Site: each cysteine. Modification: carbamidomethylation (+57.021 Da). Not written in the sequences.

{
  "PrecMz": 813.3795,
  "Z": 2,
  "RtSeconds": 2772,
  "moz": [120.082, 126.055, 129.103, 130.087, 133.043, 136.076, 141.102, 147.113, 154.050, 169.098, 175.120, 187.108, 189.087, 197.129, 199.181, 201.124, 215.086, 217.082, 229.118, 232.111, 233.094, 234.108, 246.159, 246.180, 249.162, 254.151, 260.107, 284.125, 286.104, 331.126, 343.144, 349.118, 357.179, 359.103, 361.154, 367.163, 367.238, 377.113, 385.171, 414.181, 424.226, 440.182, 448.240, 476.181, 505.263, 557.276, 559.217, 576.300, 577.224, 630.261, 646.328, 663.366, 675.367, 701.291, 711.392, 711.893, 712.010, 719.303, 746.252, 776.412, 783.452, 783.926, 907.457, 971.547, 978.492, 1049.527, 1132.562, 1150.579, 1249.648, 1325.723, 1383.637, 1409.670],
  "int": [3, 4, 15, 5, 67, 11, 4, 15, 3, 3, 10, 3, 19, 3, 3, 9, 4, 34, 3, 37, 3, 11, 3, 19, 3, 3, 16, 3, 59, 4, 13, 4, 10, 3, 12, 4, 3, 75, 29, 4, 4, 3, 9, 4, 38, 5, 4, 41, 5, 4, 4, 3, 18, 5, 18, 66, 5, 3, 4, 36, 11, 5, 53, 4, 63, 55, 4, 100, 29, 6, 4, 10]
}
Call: SECVTAAMTVAGSDVK - secure
Modifications: only the fixed ones; Formula: C65H112N18O26S2; Monoisotopic mass: 1624.7437 Da; Cleavages seen: 13 of 15; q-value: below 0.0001; Protein match: WD domain G-beta repeat/PBS lyase HEAT-like repeat protein (MXAN_0142, Q1DFZ8); Position in protein: 1537-1552; Taxon: Myxococcus xanthus; Precursor neutral mass: 1624.744 Da; Stretches of unproven order: S1-E2, S13-D14
Fragment assignments:
147.113: y1
246.180: y2
448.240: y4
505.263: y5
576.300: y6
675.367: y7
776.412: y8
907.457: y9
978.492: y10
1049.527: y11
1150.579: y12
1249.648: y13
1409.670: y14
217.082: b2
377.113: b3
476.181: b4
577.224: b5
719.303: b7
129.103: y1-H2O
130.087: y1-NH3
1132.562: y12-H2O
359.103: b3-H2O
559.217: b5-H2O
630.261: b6-H2O
701.291: b7-H2O
189.087: a2
349.118: a3
201.124: int(VT)
215.086: int(MT-H2O)
232.111: int(CV-CO)
233.094: int(MT)
260.107: int(CV)
331.126: int(AGSD)
343.144: int(CVT-H2O)
361.154: int(CVT)
133.043: immonium C(cam)

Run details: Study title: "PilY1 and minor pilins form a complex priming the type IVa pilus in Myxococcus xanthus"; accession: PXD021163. Sample source (organism): Myxococcus xanthus DK 1622. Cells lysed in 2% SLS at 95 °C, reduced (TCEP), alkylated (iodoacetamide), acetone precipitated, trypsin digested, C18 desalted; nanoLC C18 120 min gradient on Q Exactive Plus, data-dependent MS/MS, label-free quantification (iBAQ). Digestion of the proteins employed trypsin.